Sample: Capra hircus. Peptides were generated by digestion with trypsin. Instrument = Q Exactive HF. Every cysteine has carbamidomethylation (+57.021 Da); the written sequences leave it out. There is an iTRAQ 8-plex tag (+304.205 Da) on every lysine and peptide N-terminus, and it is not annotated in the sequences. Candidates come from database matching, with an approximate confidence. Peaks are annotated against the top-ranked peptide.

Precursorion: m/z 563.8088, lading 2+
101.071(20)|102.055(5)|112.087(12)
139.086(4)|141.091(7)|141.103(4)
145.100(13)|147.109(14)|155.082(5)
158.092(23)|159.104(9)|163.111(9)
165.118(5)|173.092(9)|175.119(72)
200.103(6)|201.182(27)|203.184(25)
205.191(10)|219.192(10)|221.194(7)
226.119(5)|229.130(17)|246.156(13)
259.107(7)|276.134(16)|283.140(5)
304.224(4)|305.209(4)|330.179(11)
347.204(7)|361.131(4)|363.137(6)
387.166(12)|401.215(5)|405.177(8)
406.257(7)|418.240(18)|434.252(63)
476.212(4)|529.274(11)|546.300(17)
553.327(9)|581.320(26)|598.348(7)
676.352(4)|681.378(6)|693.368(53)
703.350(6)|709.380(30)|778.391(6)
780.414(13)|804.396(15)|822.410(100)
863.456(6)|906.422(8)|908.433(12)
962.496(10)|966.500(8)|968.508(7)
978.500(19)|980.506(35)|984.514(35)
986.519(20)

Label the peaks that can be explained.
101.07 (imm(Q)); 102.06 (imm(E)); 112.09 (imm(R-NH3)); 155.08 (int. AT-H2O); 158.09 (y1-NH3); 173.09 (int. AT); 175.12 (y1); 200.10 (int. QA); 229.13 (y2-NH3); 246.16 (y2); 276.13 (int. FQ); 330.18 (y3-NH3); 347.20 (y3); 401.22 (y4-NH3); 406.26 (a1); 418.24 (y4); 434.25 (b1); 529.27 (y5-NH3); 546.30 (y5); 553.33 (a2); 581.32 (b2); 681.38 (a3); 693.37 (y6); 709.38 (b3); 780.41 (b4); 863.46 (b5-H2O)

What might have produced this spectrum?
EFQATAR [0.99]

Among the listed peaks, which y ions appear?
y1, y2, y3, y4, y5 and y6.

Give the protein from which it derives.
Synaptonemal complex protein 2 (SYCP2, A0A452EGK8), residues 888 to 894 (other genes whose proteins hold it: 1).